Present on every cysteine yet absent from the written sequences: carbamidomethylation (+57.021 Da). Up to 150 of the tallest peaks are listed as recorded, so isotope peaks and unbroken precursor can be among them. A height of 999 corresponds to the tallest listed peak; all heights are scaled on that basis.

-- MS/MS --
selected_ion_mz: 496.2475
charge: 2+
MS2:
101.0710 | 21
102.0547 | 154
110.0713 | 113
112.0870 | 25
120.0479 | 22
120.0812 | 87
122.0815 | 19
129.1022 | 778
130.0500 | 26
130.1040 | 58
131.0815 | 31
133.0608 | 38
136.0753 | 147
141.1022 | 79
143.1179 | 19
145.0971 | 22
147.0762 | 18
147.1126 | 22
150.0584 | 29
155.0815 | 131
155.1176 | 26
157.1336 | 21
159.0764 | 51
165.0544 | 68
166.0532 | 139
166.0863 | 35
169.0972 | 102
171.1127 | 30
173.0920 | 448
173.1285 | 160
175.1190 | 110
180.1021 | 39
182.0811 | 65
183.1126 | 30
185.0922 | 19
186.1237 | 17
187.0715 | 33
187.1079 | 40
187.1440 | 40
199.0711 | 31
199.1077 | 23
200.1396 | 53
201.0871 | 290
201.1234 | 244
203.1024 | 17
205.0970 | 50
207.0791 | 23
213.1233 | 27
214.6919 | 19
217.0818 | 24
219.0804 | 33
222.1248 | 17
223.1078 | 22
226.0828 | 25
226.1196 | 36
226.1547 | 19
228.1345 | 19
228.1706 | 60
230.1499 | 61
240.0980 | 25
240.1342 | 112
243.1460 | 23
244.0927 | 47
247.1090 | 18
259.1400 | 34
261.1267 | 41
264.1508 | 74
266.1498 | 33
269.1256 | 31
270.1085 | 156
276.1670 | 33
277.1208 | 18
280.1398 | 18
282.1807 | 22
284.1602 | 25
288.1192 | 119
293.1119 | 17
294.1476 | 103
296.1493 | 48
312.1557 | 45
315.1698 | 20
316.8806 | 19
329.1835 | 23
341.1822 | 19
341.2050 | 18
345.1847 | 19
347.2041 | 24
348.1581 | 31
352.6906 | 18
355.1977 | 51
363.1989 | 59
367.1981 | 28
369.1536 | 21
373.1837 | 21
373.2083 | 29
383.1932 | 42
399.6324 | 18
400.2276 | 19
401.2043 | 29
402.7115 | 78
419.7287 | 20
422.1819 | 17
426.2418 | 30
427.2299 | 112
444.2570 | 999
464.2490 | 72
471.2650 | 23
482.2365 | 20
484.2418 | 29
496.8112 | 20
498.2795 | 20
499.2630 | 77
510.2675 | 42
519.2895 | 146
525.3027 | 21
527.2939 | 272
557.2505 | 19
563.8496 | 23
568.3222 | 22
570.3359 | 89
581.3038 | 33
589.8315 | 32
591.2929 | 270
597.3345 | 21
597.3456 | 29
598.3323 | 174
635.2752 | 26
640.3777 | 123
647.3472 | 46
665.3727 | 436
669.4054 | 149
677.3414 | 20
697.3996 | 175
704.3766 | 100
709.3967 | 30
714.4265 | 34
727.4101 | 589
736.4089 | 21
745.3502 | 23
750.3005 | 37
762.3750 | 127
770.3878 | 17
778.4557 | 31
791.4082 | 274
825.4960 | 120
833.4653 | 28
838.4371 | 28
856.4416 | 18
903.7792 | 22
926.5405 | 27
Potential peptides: {"AESLM(+15.99)PATR": "firm"}
Modifications: oxidation on M5
Elemental formula: C40H70N12O15S
Calculated mass: 990.4804 Da
Error: +0.0 ppm
Matched intensity: 41%
Protein match: Ribonuclease P protein subunit p30 (CELE_H35B03.2, V6CJB4)
Taxon: Caenorhabditis elegans
Precursor neutral mass: 990.480 Da
Residues the ladder does not order: A1-E2
Peak annotations:
175.1190: y1
276.1670: y2
347.2041: y3
444.2570: y4
591.2929: y5
296.1493: y5++
704.3766: y6
352.6906: y6++
791.4082: y7
201.0871: b2
288.1192: b3
401.2043: b4
259.1400: y2-NH3
426.2418: y4-H2O
427.2299: y4-NH3
527.2939: y5-CH4SO
264.1508: y5-CH4SO++
640.3777: y6-CH4SO
727.4101: y7-CH4SO
270.1085: b3-H2O
383.1932: b4-H2O
484.2418: b5-CH4SO
173.0920: a2
373.2083: a4
464.2490: precursor-CH4SO++
348.1581: internal-SLM(+15.99)
102.0547: E immonium
112.0870: R-NH3 immonium

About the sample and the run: The sample was prepared from Caenorhabditis elegans. Conditions of this sample: strain: syp-4::ha(ie29); gfp::cosa-1(meIs8); genotype: HA-tagged SYP-4, GFP-tagged COSA-1; material: meiotic nuclei from germline; time: young adult (48 hours after L1); medium: peptone-enriched nematode growth medium with E. coli OP50; treatment: bait: anti-HA antibody (SYP-4::HA); extract: anti-HA immunoprecipitation, in-gel digestion. Enzyme: chymotrypsin.